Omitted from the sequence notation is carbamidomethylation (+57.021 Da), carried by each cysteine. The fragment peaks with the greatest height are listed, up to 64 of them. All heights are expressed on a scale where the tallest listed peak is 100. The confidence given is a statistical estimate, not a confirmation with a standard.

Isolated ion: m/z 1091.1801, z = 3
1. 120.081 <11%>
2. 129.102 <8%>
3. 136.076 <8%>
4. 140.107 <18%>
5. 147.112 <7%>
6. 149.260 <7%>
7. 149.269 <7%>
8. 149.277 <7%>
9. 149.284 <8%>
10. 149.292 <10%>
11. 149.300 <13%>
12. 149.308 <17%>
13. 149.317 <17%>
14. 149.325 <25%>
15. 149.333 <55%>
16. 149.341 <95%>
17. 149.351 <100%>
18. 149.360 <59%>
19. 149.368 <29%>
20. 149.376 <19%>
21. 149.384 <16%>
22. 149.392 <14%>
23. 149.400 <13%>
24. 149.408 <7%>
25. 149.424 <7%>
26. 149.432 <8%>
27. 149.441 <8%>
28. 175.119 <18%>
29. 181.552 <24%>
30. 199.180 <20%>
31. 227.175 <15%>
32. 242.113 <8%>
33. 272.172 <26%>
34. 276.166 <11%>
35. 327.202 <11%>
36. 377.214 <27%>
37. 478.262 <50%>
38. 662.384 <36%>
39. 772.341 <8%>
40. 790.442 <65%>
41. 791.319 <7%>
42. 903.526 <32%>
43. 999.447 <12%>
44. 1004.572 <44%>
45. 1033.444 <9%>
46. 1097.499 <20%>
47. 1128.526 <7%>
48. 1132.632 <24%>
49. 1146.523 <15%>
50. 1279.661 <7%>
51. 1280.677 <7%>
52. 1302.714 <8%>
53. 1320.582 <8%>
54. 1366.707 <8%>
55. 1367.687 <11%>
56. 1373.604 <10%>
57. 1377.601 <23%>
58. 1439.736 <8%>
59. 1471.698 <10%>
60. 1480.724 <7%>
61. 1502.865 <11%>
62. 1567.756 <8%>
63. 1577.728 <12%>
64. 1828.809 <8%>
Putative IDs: {"LLEDGEDFNLGDALDSSNSM[Oxidation]QTIQK[Propionyl]TTTR": "90%"}
Molecular formula: C135H219N37O55S; Theoretical neutral mass: 3270.5198 Da; Error: -0.4 ppm; From protein: Keratin, type I cytoskeletal 18 (KRT18, P05783); Precursor neutral mass: 3270.518 Da; Residues whose order the peaks leave open: E3-D7, F8-N9, G11-S16
Identified fragments: 120.081 -> Imm-F; 175.119 -> y1; 199.180 -> a2; 227.175 -> b2; 276.166 -> y2; 377.214 -> y3; 478.262 -> y4; 662.384 -> y5; 772.341 -> b7; 790.442 -> y6; 903.526 -> y7; 1004.572 -> y8; 1033.444 -> b9; 1128.526 -> b10-H2O; 1132.632 -> y9; 1146.523 -> b10; 1279.661 -> y10; 1366.707 -> y11; 1480.724 -> y12; 1567.756 -> y13

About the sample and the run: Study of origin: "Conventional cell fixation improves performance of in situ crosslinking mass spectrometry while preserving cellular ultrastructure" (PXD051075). Species in the dataset: Escherichia coli and Homo sapiens. Sample details: strain: A549; material: cells; treatment: 4% formaldehyde fixation; dose: 1 mM labeling reagent; time: 30 min labeling; medium: Ham's F-12K with 10% FBS. Protein digestion was performed with trypsin. MS2 spectra: HCD, acquired on Orbitrap Eclipse.